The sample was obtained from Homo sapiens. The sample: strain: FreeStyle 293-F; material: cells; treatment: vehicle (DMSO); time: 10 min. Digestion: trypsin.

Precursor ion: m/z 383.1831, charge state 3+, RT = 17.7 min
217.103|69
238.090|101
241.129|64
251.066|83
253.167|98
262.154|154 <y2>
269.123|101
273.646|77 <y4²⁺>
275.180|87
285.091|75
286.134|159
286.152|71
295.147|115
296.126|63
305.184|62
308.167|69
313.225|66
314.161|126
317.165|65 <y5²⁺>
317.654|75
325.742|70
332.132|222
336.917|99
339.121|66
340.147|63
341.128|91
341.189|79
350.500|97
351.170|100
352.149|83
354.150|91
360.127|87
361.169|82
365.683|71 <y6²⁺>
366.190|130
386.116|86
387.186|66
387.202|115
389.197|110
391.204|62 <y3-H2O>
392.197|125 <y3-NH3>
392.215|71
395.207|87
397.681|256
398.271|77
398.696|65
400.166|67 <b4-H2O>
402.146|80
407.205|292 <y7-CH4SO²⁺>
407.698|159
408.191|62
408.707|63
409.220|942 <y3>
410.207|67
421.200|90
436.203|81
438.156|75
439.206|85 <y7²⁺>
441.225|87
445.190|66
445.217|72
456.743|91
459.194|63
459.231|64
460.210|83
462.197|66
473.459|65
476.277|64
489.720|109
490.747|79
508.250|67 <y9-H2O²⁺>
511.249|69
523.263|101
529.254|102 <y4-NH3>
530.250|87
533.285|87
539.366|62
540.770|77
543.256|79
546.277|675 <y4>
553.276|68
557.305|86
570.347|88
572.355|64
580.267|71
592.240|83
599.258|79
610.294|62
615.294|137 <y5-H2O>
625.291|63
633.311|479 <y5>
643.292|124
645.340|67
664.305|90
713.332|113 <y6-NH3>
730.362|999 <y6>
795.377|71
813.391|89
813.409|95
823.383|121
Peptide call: NGVM[Oxidation]PSHFSR [0.99]
Explained intensity: 38%
Cleavages seen: 6 of 9
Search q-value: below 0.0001
Measured neutral mass: 1146.527 Da
Order taken from the database: N1-V3, S9-R10